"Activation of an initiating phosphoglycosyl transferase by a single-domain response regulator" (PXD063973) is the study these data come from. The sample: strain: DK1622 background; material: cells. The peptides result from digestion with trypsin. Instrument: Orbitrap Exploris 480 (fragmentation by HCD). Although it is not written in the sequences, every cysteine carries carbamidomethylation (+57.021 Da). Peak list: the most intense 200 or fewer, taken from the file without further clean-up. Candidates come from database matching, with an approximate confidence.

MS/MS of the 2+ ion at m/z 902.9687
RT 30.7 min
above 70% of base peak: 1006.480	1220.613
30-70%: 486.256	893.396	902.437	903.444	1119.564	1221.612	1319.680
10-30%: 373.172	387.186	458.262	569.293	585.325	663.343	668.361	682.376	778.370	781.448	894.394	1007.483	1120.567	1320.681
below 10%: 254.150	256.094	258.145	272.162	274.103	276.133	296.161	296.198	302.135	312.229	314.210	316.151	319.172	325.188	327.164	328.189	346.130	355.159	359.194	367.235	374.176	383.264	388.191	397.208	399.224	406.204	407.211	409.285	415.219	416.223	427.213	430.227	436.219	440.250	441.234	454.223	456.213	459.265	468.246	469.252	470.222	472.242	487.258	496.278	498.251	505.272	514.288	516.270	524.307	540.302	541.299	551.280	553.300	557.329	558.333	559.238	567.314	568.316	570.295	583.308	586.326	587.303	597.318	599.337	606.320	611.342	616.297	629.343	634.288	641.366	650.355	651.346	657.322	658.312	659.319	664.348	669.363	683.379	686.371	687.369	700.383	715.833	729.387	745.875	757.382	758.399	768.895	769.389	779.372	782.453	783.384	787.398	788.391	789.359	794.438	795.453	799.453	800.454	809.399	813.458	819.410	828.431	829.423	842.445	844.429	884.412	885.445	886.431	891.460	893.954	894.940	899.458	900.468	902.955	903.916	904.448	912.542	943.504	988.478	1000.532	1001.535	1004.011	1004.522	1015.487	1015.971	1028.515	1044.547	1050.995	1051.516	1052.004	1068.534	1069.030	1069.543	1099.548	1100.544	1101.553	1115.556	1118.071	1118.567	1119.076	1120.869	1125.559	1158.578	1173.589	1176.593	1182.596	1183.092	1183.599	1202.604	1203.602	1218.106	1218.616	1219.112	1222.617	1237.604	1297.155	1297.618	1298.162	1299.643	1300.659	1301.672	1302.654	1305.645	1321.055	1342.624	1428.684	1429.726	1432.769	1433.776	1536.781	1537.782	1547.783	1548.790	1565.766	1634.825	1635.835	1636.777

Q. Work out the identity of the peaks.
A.
- y3, 319.172
- y4, 406.204
- y5, 505.272
- y6, 606.320
- y7, 663.343
- y8, 778.370
- y9, 893.396
- y10, 1006.480
- y11, 1119.564
- y12, 1220.613
- y13, 1319.680
- y14, 1432.769
- y15, 1547.783
- y16, 1634.825
- b3, 258.145
- b4, 373.172
- b5, 486.256
- b6, 585.325
- b7, 686.371
- b8, 799.453
- b9, 912.542
- b13, 1300.659
- y4-H2O, 388.191
- y10-H2O, 988.478
- y11-H2O++, 551.280
- y12-H2O, 1202.604
- y13-H2O, 1301.672
- y13-NH3, 1302.654
- y16-NH3++, 809.399
- y17-H2O++, 844.429
- b4-H2O, 355.159
- b5-H2O, 468.246
- b6-H2O, 567.314
- b7-H2O, 668.361
- b8-H2O, 781.448
- a5, 458.262
- a6, 557.329
- internal ASD-H2O, 256.094
- internal ASD, 274.103
- internal LVT-H2O, 296.198
- internal LVT, 314.210
- internal SDL, 316.151
- internal DLV, 328.189
- internal ASDL, 387.186
- internal SDLV, 415.219
- b4 isotope, 374.176
- y4 isotope, 407.211
- internal SDLV isotope, 416.223
- a5 isotope, 459.265
- b5-H2O isotope, 469.252
- b5 isotope, 487.258
- a6 isotope, 558.333
- b6-H2O isotope, 568.316
- b6 isotope, 586.326
- y7 isotope, 664.348
- b7-H2O isotope, 669.363
- b7 isotope, 687.369
- y8 isotope, 779.372
- b8-H2O isotope, 782.453
- b8 isotope, 800.454
- y9 isotope, 894.394
- y10 isotope, 1007.483
- y11 isotope, 1120.567
- y12-H2O isotope, 1203.602
- y12 isotope, 1221.612
- y12 2nd isotope, 1222.617
- y13 isotope, 1320.681
- y14 isotope, 1433.776
- y15 isotope, 1548.790
- y16 isotope, 1635.835

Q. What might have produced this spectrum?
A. VASDLVTIIDDGTVSSGR
Chance of being right: 0.99
Lower-ranked matches: none in contention

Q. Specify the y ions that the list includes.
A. y3, y4, y5, y6, y7, y8, y9, y10, y11, y12, y13, y14, y15 and y16.

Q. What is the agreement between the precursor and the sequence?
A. Computed m/z 902.9680, giving +0.8 ppm error.

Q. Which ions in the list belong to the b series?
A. b3, b4, b5, b6, b7, b8, b9 and b13.

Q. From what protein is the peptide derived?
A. TldD protein (tldD, Q1D9D5), residues 299 to 316.